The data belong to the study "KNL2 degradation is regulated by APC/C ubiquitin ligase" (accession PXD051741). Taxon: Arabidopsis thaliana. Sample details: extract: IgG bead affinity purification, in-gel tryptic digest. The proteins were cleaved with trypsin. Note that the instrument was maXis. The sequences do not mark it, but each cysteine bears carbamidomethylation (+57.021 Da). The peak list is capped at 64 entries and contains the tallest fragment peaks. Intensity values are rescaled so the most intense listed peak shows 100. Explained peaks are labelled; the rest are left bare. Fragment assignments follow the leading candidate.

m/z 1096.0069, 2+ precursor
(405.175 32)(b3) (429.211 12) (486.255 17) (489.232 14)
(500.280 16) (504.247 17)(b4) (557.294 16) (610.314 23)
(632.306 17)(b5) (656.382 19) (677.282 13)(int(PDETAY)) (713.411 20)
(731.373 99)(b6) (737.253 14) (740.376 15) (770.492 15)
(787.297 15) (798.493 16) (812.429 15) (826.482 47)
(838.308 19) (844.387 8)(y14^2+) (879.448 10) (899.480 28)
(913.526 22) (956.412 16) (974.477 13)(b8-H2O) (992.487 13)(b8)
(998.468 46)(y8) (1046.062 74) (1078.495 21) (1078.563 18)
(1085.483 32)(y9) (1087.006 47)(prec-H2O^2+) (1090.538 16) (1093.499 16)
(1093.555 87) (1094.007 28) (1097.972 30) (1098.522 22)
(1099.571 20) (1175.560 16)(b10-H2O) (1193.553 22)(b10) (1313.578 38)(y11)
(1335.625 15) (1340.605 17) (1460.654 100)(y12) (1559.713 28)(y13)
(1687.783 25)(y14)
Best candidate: [Acetyl]-SQFVQVFNNSPDETAYFR
How sure: 35%
Other candidates: none of these (65%)
Neutral mass: 2189.999 Da